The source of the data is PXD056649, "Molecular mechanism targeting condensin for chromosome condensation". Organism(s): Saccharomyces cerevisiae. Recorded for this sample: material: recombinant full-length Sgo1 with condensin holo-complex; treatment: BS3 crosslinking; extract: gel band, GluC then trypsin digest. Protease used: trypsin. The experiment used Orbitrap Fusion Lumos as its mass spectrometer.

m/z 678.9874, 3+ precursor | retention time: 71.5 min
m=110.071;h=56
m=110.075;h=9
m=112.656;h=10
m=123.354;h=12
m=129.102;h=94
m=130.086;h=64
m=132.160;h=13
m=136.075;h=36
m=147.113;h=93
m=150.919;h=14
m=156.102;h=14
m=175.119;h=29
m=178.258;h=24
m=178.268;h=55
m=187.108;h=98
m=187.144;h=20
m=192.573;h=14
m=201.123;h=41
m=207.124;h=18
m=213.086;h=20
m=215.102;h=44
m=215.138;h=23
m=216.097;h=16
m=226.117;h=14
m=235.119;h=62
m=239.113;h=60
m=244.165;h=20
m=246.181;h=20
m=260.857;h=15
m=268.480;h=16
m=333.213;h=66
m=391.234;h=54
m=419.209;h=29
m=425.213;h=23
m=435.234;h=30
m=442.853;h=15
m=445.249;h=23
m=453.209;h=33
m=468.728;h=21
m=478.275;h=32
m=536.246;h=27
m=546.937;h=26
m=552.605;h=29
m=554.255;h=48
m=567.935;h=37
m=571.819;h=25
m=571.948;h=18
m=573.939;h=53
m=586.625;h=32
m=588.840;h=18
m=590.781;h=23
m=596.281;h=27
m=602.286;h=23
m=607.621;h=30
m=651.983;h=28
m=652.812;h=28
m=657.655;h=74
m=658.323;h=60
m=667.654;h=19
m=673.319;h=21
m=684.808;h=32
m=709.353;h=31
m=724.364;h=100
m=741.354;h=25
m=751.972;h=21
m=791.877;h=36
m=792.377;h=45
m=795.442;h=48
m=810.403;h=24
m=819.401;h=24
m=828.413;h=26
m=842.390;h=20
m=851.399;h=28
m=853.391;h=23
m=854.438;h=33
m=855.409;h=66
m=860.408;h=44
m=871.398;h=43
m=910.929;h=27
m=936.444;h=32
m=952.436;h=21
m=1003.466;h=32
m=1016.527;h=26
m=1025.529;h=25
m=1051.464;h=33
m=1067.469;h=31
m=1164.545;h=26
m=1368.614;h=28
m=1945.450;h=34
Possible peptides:
1) DVTHTLGMLDDNKM(ox)DSVK [leaning, 80%]
2) DVTHTLGM(ox)LDDNKMDSVK [doubtful, 20%]
Positional isomers that this scan does not fully resolve.
Protein match: Structural maintenance of chromosomes protein 4 (SMC4, Q12267) | Organism: Saccharomyces cerevisiae | Observed mass: 2033.940 Da
Annotated peaks (best match): 110.071 = Imm-H, 129.102 = y1-H2O, 130.086 = y1-NH3, 147.113 = y1, 187.108 = a2, 215.102 = b2, 246.181 = y2, 333.213 = y3, 419.209 = y7++, 425.213 = a4, 453.209 = b4, 536.246 = b5-H2O, 554.255 = b5, 573.939 = y15+++, 590.781 = y10++, 607.621 = y16+++, 652.812 = y12-CH4SO++, 657.655 = precursor-CH4SO+++, 673.319 = precursor-NH3+++, 684.808 = y12++, 709.353 = y13-CH4SO++, 724.364 = b7, 741.354 = y13++, 791.877 = y14++, 792.377 = y14++ isotope, 819.401 = y7-H2O, 851.399 = y15-H2O++, 855.409 = b8, 860.408 = y15++, 910.929 = y16++, 952.436 = y8, 1003.466 = y9-CH4SO, 1067.469 = y9, 1368.614 = y12